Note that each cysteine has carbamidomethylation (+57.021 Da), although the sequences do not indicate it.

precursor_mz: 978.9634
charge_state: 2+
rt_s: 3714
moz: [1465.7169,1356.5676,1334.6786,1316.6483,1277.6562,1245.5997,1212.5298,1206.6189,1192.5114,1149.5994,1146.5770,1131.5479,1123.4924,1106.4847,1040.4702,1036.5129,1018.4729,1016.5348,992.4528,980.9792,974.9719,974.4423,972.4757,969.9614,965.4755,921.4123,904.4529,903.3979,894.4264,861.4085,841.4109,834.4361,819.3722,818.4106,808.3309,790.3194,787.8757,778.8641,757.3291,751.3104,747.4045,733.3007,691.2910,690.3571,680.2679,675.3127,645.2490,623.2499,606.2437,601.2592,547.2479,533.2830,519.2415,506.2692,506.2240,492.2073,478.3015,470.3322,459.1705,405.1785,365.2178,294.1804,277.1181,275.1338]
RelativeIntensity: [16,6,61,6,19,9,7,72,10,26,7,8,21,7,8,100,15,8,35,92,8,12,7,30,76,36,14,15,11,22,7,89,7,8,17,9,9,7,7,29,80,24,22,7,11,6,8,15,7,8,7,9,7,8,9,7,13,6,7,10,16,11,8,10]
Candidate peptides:
* GAFESMGAGLAMSPGDIAFK (almost certain, 99%)
Modified residues: none
Chemical formula: C86H133N21O27S2
Error: +0.1 ppm
Order not fixed by the main ion series: G1-E4, P14-D16, F19-K20
Assignments:
* 277.1181 = int. FE
* 294.1804 = y(2)
* 365.2178 = y(3)
* 405.1785 = b(4)
* 478.3015 = y(4)
* 492.2073 = b(5)
* 623.2499 = b(6)
* 680.2679 = b(7)
* 733.3007 = b(8)-18
* 747.4045 = y(7)
* 751.3104 = b(8)
* 790.3194 = b(9)-18
* 808.3309 = b(9)
* 834.4361 = y(8)
* 903.3979 = b(10)-18
* 921.4123 = b(10)
* 965.4755 = y(9)
* 969.9614 = parent-18^2+
* 974.4423 = b(11)-18
* 992.4528 = b(11)
* 1036.5129 = y(10)
* 1123.4924 = b(12)
* 1149.5994 = y(11)
* 1192.5114 = b(13)-18
* 1206.6189 = y(12)
* 1277.6562 = y(13)
* 1334.6786 = y(14)
* 1465.7169 = y(15)

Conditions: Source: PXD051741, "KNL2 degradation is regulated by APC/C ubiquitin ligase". Sample origin: Arabidopsis thaliana. The proteins underwent trypsin digestion. Spectra from maXis.